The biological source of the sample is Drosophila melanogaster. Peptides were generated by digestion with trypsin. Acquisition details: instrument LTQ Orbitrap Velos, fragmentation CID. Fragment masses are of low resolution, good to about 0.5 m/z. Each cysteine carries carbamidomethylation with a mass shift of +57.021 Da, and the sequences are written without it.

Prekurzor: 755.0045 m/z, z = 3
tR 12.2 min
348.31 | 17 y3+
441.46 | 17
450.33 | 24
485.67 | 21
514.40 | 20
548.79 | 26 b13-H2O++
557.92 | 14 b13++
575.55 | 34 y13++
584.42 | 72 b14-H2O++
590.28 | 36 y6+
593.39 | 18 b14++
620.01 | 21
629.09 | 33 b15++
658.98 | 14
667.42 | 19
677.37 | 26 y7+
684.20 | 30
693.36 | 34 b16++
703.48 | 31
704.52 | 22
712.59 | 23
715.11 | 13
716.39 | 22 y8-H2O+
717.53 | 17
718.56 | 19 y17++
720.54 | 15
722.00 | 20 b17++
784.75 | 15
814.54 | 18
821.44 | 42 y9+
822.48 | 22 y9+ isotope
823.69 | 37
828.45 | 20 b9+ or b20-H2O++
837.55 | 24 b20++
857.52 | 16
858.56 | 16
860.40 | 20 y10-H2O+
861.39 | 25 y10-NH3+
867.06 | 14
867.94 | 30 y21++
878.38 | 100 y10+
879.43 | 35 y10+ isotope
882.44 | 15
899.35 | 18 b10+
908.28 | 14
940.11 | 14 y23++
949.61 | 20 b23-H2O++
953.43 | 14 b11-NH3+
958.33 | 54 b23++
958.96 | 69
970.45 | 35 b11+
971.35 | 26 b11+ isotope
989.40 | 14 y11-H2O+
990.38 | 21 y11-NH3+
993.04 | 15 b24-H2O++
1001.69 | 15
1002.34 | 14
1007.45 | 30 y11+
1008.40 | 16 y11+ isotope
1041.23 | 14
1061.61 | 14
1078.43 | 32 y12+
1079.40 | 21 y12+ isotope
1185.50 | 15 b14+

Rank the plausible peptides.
{"QQQGSAGGNAAGSAAEGSGSGNASNK": "99%"}